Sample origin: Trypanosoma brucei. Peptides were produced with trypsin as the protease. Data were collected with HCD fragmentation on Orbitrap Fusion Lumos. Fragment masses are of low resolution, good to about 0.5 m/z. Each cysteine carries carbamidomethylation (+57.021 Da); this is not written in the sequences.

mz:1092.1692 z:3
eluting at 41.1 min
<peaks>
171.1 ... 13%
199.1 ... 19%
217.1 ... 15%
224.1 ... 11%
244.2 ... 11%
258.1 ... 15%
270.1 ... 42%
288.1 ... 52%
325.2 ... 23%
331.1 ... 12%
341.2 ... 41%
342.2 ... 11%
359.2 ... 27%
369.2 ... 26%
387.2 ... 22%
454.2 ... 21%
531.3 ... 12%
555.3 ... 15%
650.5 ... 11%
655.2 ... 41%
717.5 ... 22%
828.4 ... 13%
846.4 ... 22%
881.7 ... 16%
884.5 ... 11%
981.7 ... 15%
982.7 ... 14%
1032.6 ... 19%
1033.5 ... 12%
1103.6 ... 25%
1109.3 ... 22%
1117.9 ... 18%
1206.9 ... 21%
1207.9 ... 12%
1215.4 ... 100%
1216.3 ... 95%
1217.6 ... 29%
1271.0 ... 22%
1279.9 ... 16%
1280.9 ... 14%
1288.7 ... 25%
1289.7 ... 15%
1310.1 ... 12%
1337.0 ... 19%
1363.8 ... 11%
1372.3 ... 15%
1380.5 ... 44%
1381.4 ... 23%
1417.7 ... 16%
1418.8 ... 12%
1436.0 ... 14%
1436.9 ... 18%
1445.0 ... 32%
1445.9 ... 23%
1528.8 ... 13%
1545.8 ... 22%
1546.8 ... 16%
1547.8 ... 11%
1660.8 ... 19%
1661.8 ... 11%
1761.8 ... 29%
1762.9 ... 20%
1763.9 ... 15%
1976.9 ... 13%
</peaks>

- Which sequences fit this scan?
  ESAVESNEPVQETITDQEANAGEEGERVEK
Estimated confidence: almost certain

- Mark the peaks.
  - 531.3: y4
- 717.5: y6
- 1032.6: y9
- 1103.6: y10
- 1217.6: y11
- 1288.7: y12
- 1417.7: y13
- 1545.8: y14
- 1660.8: y15
- 1761.8: y16
- 881.7: y16²⁺
- 1337.0: y24²⁺
- 1380.5: y25²⁺
- 1445.0: y26²⁺
- 217.1: b2
- 288.1: b3
- 387.2: b4
- 650.5: b12²⁺
- 258.1: y2-H2O
- 1528.8: y14-NH3
- 1436.0: y26-H2O²⁺
- 199.1: b2-H2O
- 270.1: b3-H2O
- 369.2: b4-H2O
- 1363.8: b26-H2O²⁺
- 828.4: b8-H2O or y7-H2O
- 846.4: b8 or y7
- 1215.4: y22²⁺ or b23²⁺
- 1279.9: y23²⁺ or b24²⁺
- 1033.5: y9+i
- 1289.7: y12+i
- 1418.8: y13+i
- 1546.8: y14+i
- 1661.8: y15+i
- 1762.9: y16+i

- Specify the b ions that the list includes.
  b2, b3, b4 and b12.

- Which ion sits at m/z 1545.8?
  The ion at m/z 1545.8 is y14, corresponding to the last 14 residues (QEANAGEEGERVEK), charge 1+.

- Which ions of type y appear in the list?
  y4, y6, y9, y10, y11, y12, y13, y14, y15, y16, y24, y25 and y26.

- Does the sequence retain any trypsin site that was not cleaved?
  Cleavage did not occur after R27; the total is 1.